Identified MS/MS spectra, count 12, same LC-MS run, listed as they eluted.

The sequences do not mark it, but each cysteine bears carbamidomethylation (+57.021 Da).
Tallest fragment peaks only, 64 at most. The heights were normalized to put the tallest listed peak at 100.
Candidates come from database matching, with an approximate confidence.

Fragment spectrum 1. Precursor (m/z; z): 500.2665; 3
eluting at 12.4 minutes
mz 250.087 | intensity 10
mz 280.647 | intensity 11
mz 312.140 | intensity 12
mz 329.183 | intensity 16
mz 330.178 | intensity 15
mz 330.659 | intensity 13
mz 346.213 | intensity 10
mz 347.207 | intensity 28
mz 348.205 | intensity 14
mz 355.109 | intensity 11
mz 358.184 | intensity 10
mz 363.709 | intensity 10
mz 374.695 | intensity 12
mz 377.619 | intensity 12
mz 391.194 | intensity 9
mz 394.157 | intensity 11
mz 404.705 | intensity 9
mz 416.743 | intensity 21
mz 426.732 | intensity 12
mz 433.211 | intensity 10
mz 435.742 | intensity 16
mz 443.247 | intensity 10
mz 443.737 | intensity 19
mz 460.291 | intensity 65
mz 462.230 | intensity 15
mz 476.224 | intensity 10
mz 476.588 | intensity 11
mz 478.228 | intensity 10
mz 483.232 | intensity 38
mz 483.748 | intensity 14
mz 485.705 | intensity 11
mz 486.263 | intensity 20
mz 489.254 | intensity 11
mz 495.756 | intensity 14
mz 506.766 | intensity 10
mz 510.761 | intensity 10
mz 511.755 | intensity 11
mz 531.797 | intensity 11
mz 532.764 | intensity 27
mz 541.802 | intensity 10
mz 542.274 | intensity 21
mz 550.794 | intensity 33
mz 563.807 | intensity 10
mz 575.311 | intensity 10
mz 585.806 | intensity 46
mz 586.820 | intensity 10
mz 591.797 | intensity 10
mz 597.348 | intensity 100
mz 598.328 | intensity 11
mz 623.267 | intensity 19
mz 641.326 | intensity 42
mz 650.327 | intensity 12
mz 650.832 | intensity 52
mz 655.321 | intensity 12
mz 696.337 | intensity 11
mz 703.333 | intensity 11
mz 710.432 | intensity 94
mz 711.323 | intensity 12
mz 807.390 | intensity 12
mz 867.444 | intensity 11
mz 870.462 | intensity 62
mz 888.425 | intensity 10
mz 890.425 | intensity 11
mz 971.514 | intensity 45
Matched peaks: 347.207 y3 +ATR; 460.291 y4 +L; 597.348 y5 +H; 710.432 y6 +L; 870.462 y7 +C; 435.742 y7++; 971.514 y8 +T; 486.263 y8++; 585.806 y10++ +AQ; 650.327 y11++ +E; 476.588 y12+++ +K; 329.183 b3 +AKE; 330.178 y3-NH3; 426.732 y7-H2O++; 641.326 y11-H2O++
Rank 1: AKEAQTCLHLATR 0.99

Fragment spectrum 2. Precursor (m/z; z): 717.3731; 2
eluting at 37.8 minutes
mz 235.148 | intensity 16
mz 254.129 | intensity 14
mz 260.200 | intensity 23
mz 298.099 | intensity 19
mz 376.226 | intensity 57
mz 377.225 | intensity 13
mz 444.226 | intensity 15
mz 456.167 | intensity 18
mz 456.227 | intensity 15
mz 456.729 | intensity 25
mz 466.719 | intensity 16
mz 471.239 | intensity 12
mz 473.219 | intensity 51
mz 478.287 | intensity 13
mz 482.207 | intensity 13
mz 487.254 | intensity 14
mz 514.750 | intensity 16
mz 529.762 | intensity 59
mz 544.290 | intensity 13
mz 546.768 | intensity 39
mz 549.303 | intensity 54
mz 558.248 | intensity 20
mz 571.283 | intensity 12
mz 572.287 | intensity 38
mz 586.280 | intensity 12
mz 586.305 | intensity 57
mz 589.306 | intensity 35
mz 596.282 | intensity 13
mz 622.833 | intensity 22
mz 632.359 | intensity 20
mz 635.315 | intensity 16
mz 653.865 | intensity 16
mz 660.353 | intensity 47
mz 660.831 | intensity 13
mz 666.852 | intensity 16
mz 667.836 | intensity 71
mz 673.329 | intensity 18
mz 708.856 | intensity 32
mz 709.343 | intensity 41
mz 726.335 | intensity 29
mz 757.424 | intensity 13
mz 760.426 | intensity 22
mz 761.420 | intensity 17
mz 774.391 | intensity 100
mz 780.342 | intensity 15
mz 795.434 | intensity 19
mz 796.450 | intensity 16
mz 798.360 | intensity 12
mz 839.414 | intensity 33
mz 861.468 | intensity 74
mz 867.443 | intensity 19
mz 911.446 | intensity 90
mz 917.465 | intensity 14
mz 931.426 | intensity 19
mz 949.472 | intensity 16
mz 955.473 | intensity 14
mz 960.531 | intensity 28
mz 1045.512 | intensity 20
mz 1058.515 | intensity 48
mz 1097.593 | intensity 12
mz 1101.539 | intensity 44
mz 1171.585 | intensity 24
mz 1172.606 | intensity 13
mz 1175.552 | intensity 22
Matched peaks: 589.306 y5; 774.391 y7 +GQ; 911.446 y8 +H; 456.227 y8++; 1058.515 y9 +F; 529.762 y9++; 1171.585 y10 +L; 586.305 y10++; 667.836 y11++ +Y; 376.226 b3 +VYL; 660.353 b5 +FH; 487.254 b9++; 1101.539 b10 +Q; 444.226 y3-NH3; 572.287 y5-NH3; 955.473 b9-H2O; 635.315 b11-H2O++; 235.148 a2; 632.359 a5; 708.856 precursor-NH3++
Rank 1: VYLFHGQAGQWK 0.99

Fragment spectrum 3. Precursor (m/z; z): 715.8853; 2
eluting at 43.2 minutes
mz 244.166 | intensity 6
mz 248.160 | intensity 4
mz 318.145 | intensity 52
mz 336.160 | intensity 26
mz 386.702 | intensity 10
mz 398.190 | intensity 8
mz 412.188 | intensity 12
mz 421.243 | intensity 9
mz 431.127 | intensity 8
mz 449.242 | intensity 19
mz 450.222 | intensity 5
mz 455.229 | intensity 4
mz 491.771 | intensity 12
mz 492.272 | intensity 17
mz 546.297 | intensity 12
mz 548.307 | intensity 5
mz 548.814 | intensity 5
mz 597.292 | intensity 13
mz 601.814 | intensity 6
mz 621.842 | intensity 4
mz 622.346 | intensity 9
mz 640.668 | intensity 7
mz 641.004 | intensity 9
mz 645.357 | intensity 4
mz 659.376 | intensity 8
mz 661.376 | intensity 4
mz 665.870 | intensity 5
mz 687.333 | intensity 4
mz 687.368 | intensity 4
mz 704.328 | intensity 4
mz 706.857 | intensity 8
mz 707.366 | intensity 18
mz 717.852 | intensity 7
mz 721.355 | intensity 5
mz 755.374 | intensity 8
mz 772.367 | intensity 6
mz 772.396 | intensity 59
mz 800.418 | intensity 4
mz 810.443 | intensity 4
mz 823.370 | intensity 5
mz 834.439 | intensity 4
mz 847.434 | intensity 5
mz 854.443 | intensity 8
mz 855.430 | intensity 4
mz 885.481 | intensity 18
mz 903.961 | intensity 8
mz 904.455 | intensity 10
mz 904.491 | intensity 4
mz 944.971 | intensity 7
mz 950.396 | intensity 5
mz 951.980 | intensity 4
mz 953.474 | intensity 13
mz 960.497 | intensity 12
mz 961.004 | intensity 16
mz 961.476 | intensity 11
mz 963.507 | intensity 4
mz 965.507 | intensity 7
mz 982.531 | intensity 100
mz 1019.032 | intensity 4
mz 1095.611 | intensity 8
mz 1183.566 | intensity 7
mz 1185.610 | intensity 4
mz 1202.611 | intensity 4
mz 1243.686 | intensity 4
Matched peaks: 772.396 y6; 386.702 y6++; 982.531 y8 +PL; 491.771 y8++; 1095.611 y9 +L; 548.307 y9++; 621.842 y10++ +F; 336.160 b3 +TSF; 449.242 b4 +L; 546.297 b5 +P; 659.376 b6 +L; 885.481 b8 +PE; 755.374 y6-NH3; 965.507 y8-NH3; 318.145 b3-H2O; 421.243 a4; 707.366 precursor-NH3++; 548.814 y9++ isotope
Rank 1: TSFLPLPEQDRK 0.99

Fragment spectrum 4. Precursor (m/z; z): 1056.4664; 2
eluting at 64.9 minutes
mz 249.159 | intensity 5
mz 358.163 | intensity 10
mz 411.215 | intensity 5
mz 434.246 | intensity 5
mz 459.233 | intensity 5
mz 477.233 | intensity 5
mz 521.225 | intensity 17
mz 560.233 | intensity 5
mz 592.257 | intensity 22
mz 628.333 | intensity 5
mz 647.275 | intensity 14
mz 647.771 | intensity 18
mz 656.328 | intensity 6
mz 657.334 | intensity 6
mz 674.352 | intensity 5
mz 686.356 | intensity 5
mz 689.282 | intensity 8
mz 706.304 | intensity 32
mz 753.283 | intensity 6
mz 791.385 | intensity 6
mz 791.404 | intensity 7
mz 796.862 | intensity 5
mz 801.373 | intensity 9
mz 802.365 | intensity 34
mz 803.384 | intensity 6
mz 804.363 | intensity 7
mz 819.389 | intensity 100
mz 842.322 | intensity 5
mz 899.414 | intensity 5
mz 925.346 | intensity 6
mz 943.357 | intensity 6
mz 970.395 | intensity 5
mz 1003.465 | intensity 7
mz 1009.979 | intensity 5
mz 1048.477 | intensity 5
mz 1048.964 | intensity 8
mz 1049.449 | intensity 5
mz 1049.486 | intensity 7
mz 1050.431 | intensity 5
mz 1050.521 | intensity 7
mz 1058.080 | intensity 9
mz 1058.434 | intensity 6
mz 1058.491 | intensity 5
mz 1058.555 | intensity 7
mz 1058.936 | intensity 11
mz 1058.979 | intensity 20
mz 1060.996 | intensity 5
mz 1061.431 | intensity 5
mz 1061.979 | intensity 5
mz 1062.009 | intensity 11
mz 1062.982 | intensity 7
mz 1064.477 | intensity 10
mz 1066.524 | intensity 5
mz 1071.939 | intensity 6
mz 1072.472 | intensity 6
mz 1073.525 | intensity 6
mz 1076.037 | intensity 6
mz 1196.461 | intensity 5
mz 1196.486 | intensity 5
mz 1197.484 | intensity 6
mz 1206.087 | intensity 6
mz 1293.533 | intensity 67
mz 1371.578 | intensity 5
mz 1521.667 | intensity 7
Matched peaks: 842.322 y6; 970.395 y7 +Q; 1196.486 y9 +PE; 1293.533 y10 +P; 647.275 y10++; 358.163 b3 +DEL; 521.225 b4 +Y; 592.257 b5 +A; 706.304 b6 +N; 819.389 b7 +L; 753.283 y5-H2O; 689.282 b6-NH3; 801.373 b7-H2O; 802.365 b7-NH3; 899.414 b8-NH3; 477.233 int(ELYA); 647.771 y10++ isotope; 1197.484 y9 isotope
Rank 1: DELYANLPPEQAEFCCR 0.99

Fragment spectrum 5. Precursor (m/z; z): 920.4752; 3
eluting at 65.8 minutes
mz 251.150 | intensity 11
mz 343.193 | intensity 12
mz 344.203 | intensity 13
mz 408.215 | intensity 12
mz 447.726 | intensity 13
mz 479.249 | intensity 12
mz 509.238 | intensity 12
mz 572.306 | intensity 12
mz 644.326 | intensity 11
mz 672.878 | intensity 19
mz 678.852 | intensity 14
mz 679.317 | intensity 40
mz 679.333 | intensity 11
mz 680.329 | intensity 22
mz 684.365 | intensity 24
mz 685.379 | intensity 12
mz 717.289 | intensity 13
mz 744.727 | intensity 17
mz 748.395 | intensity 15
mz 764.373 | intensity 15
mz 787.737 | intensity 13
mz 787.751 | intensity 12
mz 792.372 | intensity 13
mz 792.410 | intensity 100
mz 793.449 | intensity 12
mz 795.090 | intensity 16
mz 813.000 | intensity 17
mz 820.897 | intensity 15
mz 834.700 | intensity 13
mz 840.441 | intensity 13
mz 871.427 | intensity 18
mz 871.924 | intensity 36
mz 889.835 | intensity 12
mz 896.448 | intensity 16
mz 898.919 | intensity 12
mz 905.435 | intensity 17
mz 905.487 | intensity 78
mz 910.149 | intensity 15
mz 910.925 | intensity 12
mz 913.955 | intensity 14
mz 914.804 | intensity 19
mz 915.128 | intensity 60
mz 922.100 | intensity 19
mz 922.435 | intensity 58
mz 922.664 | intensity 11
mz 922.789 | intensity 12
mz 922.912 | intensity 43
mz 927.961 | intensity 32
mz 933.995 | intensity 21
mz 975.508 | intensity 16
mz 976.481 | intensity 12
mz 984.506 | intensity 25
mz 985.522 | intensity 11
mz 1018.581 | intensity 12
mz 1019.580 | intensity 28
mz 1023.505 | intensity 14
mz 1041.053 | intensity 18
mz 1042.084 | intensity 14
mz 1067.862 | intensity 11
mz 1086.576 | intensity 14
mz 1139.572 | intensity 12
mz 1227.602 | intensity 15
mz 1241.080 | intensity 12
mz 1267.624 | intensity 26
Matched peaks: 679.317 y6; 792.410 y7 +I; 905.487 y8 +I; 1018.581 y9 +L; 684.365 b6; 896.448 b8 +PD; 1267.624 b11 +LEE; 820.897 b14++ +MKN; 871.427 b15++ +T; 927.961 b16++ +L; 984.506 b17++ +I; 1041.053 b18++ +I; 672.878 y12-NH3++; 975.508 b17-H2O++; 914.804 precursor-NH3+++; 871.924 b15++ isotope
Rank 1: VVAEERPDLEEMKNTLIISNATMR 0.90

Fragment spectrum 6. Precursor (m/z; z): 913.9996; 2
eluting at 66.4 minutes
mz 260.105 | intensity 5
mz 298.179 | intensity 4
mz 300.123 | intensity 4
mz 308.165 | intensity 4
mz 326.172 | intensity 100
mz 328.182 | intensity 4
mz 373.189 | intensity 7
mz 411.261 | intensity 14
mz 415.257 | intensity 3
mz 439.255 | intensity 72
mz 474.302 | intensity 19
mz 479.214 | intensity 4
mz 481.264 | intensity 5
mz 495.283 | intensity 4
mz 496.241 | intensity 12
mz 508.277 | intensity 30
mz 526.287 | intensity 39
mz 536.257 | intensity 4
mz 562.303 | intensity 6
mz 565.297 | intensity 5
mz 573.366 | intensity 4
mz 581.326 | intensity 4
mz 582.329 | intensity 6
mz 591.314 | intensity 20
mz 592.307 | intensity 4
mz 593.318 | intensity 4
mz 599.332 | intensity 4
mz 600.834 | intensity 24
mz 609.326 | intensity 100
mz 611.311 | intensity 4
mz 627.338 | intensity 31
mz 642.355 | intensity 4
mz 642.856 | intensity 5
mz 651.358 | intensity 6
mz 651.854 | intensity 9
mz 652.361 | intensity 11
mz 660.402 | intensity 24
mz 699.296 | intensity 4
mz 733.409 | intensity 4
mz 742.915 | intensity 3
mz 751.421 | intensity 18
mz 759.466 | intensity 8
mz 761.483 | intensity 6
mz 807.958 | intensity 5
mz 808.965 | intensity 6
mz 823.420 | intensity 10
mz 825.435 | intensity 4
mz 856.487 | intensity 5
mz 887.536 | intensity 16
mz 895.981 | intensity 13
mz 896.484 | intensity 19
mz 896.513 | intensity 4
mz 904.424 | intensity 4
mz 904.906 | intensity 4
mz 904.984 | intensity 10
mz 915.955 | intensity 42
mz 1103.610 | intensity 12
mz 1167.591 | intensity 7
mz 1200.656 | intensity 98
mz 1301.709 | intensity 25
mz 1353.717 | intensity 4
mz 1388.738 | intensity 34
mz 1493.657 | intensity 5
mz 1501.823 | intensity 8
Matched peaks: 1200.656 y9; 600.834 y9++; 1301.709 y10 +T; 651.358 y10++; 1388.738 y11 +S; 1501.823 y12 +L; 751.421 y12++; 807.958 y13++ +L; 326.172 b3 +[Gln->pyro-Glu]-QTL; 439.255 b4 +L; 526.287 b5 +S; 627.338 b6 +T; 642.355 y10-H2O++; 308.165 b3-H2O; 508.277 b5-H2O; 609.326 b6-H2O; 298.179 a3; 411.261 a4; 904.984 precursor-H2O++; 415.257 int(TLLS); 642.856 y10-H2O++ isotope; 651.854 y10++ isotope; 652.361 y10++ 2nd isotope
Rank 1: [Gln->pyro-Glu]-QTLLSTVKKWSFMFK 0.90

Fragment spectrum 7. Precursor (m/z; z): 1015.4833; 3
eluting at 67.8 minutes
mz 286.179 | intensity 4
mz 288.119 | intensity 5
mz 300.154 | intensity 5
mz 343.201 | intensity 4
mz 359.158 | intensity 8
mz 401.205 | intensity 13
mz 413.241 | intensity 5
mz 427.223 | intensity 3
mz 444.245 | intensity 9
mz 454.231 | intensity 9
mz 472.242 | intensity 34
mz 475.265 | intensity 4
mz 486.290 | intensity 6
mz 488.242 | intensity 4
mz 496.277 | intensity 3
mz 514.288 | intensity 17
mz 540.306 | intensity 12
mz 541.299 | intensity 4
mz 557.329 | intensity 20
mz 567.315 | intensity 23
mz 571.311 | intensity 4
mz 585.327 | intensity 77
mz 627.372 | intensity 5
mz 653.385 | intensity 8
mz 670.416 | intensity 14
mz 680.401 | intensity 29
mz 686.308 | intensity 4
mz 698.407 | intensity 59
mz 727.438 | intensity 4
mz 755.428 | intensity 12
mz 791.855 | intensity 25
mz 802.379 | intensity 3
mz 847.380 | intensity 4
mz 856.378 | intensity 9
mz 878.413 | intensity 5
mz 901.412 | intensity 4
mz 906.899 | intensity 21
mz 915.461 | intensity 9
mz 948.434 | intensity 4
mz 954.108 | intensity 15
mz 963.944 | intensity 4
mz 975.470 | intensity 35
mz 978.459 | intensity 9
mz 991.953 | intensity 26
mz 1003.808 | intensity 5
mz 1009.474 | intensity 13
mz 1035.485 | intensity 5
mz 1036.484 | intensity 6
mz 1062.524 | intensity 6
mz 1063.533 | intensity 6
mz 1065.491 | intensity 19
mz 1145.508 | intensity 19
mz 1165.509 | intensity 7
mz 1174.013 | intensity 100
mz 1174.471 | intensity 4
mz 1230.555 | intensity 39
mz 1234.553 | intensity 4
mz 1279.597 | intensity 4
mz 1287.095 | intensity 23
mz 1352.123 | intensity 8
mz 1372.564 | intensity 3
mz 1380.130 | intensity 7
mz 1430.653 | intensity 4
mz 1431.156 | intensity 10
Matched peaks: 1234.553 y12; 686.308 y13++ +H; 791.855 y15++ +PN; 856.378 y16++ +E; 906.899 y17++ +T; 991.953 y19++ +GL; 1065.491 y20++ +F; 1145.508 y21++ +C; 1174.013 y22++ +G; 1230.555 y23++ +I; 1287.095 y24++ +L; 1380.130 y26++ +GE; 1430.653 y27++ +T; 954.108 y27+++; 286.179 b3 +LAT; 343.201 b4 +G; 472.242 b5 +E; 585.327 b6 +L; 698.407 b7 +I; 755.428 b8 +G; 915.461 b9 +C; 1062.524 b10 +F; 1035.485 b20++; 847.380 y16-H2O++; 1165.509 y22-NH3++; 454.231 b5-H2O; 567.315 b6-H2O; 680.401 b7-H2O; 1009.474 precursor-H2O+++; 300.154 int(GEL); 1063.533 b10 isotope; 1431.156 y27++ isotope
Rank 1: LATGELIGCFGLTEPNHGSDPGSMQTRAK 0.90
Protein match: glutaryl-CoA dehydrogenase (ETF) (EDS130_LOCUS18235, A0A814YC56)

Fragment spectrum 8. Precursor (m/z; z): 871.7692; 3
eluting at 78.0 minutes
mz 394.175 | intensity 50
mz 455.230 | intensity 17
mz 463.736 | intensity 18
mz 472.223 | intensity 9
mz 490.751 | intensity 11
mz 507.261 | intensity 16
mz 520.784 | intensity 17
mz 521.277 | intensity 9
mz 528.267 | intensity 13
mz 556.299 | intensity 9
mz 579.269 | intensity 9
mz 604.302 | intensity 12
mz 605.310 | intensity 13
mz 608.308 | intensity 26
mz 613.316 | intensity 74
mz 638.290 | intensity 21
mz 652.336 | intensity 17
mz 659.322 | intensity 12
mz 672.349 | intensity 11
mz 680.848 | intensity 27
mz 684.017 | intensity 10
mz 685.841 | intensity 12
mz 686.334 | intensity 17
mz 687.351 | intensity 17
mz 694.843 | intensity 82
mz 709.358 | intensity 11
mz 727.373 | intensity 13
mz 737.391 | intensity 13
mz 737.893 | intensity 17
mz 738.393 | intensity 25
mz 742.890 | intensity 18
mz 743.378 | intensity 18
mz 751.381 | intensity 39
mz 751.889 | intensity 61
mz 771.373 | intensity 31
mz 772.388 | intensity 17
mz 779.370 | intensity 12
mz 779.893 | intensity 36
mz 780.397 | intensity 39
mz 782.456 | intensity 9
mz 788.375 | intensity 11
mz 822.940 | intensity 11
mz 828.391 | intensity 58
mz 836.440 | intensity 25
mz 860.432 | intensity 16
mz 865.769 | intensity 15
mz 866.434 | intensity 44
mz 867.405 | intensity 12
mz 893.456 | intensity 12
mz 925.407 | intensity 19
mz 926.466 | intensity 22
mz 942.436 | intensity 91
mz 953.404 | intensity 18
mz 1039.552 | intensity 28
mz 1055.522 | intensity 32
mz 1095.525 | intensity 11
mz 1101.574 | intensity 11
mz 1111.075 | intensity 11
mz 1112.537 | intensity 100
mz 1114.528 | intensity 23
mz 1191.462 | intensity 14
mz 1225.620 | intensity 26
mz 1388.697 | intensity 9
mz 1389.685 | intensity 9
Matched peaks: 1112.537 y10; 727.373 b6; 926.466 b8 +QA; 463.736 b8++; 1039.552 b9 +I; 1225.620 b11 +AD; 613.316 b11++; 1388.697 b12 +Y; 694.843 b12++; 751.381 b13++ +L; 1095.525 y10-NH3; 779.370 y14-NH3++; 709.358 b6-H2O; 455.230 b8-NH3++; 604.302 b11-H2O++; 685.841 b12-H2O++; 686.334 b12-NH3++; 865.769 precursor-H2O+++; 751.889 b13++ isotope
Rank 1: QKNELNQAIADYLVTNGYTVACK 0.90
Protein match: Lissencephaly-1 homolog (XAT740_LOCUS3127, A0A813T3B0)

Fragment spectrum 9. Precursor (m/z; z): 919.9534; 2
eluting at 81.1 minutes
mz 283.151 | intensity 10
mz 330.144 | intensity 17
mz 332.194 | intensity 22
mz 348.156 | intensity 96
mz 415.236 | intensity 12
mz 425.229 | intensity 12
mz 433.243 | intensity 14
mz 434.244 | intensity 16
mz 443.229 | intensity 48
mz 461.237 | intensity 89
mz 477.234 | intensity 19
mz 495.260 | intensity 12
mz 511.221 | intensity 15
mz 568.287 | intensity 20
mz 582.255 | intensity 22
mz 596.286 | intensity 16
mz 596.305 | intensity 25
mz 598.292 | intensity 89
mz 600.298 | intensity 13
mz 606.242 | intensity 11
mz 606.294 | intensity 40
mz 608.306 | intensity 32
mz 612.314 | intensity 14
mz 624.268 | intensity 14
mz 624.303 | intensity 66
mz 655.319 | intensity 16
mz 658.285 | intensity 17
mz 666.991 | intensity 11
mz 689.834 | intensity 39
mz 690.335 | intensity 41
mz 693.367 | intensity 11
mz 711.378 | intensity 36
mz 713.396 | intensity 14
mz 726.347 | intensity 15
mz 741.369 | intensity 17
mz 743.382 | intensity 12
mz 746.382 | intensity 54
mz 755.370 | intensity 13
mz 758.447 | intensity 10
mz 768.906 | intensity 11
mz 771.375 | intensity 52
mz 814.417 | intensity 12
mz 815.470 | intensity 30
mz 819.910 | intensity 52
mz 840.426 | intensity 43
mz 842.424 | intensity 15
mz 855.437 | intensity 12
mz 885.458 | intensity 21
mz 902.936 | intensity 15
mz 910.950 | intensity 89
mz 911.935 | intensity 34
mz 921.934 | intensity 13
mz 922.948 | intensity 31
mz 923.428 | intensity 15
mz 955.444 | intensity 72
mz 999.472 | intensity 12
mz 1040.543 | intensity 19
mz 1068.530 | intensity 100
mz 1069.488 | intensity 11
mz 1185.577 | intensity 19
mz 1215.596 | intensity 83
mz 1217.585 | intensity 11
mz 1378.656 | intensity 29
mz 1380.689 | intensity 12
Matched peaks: 332.194 y3 +QGK; 598.292 y5 +HE; 711.378 y6 +L; 840.426 y7 +E; 955.444 y8 +D; 1068.530 y9 +L; 1215.596 y10 +F; 608.306 y10++; 746.382 y12++ +LY; 819.910 y13++ +F; 855.437 y14++ +A; 348.156 b3 +EAF; 461.237 b4 +L; 624.303 b5 +Y; 771.375 b6 +F; 999.472 b8 +LD; 1378.656 b11 +ELH; 689.834 b11++; 693.367 y6-H2O; 330.144 b3-H2O; 443.229 b4-H2O; 606.294 b5-H2O; 433.243 a4; 596.305 a5; 910.950 precursor-H2O++; 495.260 int(AFLY); 690.335 b11++ isotope
Rank 1: EAFLYFLDELHEQGK 0.99

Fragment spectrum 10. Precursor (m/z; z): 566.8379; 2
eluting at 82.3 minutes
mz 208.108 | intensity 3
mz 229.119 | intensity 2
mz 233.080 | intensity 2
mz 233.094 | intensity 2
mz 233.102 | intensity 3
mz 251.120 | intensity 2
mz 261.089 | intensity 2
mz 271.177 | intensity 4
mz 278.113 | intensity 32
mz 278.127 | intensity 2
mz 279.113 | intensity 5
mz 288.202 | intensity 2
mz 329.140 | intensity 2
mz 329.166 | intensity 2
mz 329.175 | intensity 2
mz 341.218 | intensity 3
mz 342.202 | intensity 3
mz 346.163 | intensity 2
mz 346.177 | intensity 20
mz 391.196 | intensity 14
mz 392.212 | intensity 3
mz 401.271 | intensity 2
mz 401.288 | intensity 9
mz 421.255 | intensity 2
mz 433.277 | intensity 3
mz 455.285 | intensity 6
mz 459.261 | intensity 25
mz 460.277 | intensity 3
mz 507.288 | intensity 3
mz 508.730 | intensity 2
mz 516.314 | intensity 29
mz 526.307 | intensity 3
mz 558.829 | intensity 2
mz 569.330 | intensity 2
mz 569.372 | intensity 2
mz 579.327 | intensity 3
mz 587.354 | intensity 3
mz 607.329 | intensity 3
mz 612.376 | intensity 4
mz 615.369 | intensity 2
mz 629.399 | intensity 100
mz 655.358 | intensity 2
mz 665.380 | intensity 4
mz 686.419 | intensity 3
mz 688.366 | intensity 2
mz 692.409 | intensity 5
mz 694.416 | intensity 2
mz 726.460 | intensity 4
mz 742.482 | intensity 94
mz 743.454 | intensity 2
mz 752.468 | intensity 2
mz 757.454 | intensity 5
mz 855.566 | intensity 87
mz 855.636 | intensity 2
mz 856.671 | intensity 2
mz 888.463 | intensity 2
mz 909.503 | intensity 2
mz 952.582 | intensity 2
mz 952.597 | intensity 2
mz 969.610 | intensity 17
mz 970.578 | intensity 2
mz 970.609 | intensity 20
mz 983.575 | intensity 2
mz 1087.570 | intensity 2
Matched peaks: 288.202 y2 +IR; 401.288 y3 +I; 516.314 y4 +D; 629.399 y5 +L; 742.482 y6 +L; 855.566 y7 +L; 969.610 y8 +N; 278.113 b2 +YN; 391.196 b3 +L; 271.177 y2-NH3; 612.376 y5-NH3; 952.582 y8-NH3; 261.089 b2-NH3; 229.119 int(LD); 341.218 int(NLL); 342.202 int(LLD); 455.285 int(LLLD); 970.609 y8 isotope
Rank 1: YNLLLDIIR 0.99

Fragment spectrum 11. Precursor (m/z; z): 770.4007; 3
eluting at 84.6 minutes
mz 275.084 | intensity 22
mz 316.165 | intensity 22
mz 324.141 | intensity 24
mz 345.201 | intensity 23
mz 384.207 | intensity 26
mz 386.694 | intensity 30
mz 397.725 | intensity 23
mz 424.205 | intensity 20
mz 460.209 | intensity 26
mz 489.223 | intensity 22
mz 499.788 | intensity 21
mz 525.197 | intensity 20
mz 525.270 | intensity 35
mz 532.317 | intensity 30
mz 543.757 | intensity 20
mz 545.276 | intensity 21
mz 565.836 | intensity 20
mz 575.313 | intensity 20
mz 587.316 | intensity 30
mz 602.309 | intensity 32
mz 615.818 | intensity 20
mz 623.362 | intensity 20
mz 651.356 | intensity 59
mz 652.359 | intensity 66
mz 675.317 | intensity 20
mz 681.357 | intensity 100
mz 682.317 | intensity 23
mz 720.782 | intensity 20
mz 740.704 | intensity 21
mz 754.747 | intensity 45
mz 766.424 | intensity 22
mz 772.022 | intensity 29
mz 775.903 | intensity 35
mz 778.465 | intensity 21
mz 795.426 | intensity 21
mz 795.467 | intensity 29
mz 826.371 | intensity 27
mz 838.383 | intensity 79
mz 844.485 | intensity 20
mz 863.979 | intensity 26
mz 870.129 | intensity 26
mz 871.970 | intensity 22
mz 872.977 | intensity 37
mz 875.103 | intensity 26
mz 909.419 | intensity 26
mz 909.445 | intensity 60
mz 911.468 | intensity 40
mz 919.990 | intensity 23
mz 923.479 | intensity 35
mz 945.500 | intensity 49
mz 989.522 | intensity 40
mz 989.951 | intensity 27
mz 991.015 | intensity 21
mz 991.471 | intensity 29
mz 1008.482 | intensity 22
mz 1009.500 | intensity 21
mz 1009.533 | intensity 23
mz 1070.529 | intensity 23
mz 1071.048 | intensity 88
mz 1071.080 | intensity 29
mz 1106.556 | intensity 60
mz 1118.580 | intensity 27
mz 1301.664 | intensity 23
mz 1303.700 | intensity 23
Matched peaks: 525.270 y4; 681.357 y6 +GV; 397.725 y7++ +I; 651.356 y12++; 909.419 b8; 1008.482 b9 +V; 1301.664 b12 +PPV; 316.165 b3-H2O
Rank 1: VAYSFGFHVPPVVDIGVYQSK 0.90

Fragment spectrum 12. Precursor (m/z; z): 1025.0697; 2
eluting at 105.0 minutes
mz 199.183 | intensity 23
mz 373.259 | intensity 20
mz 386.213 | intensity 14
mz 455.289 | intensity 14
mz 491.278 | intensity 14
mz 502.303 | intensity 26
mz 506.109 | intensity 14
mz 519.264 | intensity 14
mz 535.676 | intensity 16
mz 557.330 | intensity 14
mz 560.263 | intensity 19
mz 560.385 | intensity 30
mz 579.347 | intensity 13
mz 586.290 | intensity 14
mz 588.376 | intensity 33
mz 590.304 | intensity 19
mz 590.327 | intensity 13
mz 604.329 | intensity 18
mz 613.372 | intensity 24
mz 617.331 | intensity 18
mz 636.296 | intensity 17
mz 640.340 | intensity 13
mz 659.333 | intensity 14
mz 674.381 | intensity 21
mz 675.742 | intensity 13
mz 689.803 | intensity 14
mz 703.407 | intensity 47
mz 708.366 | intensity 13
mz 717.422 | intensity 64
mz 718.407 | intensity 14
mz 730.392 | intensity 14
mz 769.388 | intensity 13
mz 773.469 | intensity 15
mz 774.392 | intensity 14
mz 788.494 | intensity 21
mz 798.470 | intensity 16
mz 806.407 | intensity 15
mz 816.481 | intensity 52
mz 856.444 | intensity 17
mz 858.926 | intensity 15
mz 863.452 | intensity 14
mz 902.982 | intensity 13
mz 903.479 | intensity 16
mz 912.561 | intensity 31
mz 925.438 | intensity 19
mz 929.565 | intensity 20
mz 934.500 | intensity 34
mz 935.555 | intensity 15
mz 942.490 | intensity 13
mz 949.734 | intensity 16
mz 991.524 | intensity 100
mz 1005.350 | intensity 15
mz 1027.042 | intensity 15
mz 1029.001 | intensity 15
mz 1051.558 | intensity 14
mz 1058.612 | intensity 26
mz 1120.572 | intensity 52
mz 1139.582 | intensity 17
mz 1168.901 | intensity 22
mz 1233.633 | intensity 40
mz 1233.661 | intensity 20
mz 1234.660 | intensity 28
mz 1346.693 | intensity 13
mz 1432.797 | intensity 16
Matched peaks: 502.303 y4; 617.331 y5 +D; 934.500 y8 +GFL; 991.524 y9 +G; 1120.572 y10 +E; 1233.661 y11 +I; 588.376 b5; 717.422 b6 +E; 816.481 b7 +V; 929.565 b8 +I; 1058.612 b9 +E; 1432.797 b13; 902.982 y16-H2O++; 903.479 y16-NH3++; 798.470 b7-H2O; 199.183 a2; 560.385 a5; 788.494 a7; 1234.660 y11 isotope
Rank 1: LLLTFEVIEGGFLDIDVR 0.90
Protein match: GOLD domain-containing protein (EDS130_LOCUS3417, A0A813QYR8)

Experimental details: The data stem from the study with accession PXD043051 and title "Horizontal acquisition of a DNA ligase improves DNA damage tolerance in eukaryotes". Sample species: Adineta vaga. Protease for the digest: trypsin. The data come from timsTOF Pro.